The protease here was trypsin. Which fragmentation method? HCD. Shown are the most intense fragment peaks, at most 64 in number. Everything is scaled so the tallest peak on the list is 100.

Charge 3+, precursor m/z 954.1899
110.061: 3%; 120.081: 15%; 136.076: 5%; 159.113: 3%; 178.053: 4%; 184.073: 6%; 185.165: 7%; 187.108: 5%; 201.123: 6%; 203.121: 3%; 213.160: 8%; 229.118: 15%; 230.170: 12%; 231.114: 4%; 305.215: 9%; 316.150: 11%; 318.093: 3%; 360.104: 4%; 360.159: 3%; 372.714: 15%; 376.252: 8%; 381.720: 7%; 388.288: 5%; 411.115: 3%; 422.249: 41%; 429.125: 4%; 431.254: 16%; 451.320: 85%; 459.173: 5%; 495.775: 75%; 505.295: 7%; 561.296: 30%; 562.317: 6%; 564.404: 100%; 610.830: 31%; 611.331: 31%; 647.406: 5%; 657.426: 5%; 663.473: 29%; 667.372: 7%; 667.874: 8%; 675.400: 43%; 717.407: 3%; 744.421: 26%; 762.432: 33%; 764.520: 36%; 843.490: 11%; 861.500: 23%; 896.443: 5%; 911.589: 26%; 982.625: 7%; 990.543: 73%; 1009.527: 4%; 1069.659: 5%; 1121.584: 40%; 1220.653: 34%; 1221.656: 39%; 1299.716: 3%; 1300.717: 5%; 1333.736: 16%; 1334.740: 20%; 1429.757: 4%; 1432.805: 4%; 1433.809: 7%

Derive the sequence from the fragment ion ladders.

Precursor (3+) at m/z 954.1899: neutral mass 2859.548 Da.

y series, C-terminal residue first, counted from water plus a proton (19.018):
y1 451.320: +432.302 = K(+304.21)
y2 564.404: +113.084 = L/I
y3 663.473: +99.069 = V
y4 764.520: +101.047 = T
y5 911.589: +147.069 = F
y6 982.625: +71.036 = A
y7 1069.659: +87.034 = S
y9 1299.716: +230.057 = perhaps D + D
Remaining mass between the last y ion and MH+: 1560.84 = a gap of unknown composition

b ladder as read from the N-terminus, with a proton (1.007) as the base:
b1 376.252: +375.245 = A with the terminal +304.21
b2 505.295: +129.043 = E
b3 562.317: +57.022 = G
b4 675.400: +113.083 = L/I
b5 762.432: +87.032 = S
b6 861.500: +99.068 = V
b7 990.543: +129.043 = E
b8 1121.584: +131.041 = M
b9 1220.653: +99.069 = V
b10 1333.736: +113.083 = L/I
b11 1432.805: +99.069 = V

Across the two ladders, b 1432.805 to the complement of y 1299.716: 129.04 = E

Reading, N- to C-terminus: (tmtpro)-AEGLSVEMVLVE[230.057 Da]SAFTVLK(tmtpro) (unresolved stretches are given as masses). Read L as L or I.

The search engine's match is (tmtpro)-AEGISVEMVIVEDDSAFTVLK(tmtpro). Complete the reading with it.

230.057 Da is DD, whose residues add up to 230.054.
Calculated mass 2859.544 Da; observed 2859.548 Da.

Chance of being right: 99%
Peaks accounted for:
- 564.404: y2
- 451.320: y1
- 990.543: b7
- 675.400: b4
- 1121.584: b8
- 1221.656: b9 M+1
- 764.520: y4
- 1220.653: b9
- 762.432: b5
- 663.473: y3
- 744.421: b5-H2O
- 911.589: y5
- 861.500: b6
- 1334.740: b10 M+1
- 1333.736: b10
- 120.081: immonium F
- 229.118: internal VE
- 316.150: internal SVE
- 843.490: b6-H2O
- 305.215: tag ion
- 376.252: b1
- 213.160: internal VI
- 185.165: internal VI-CO
- 505.295: b2
- 1433.809: b11 M+1
- 982.625: y6
- 201.123: internal IS
- 562.317: b3
- 647.406: a4
- 1069.659: y7
- 187.108: internal SV
- 459.173: internal VEDD
- 1300.717: y9 M+1
- 1432.805: b11
- 360.104: internal EDD
- 318.093: internal DDS
- 360.159: internal VEM
- 159.113: internal SV-CO
- 1299.716: y9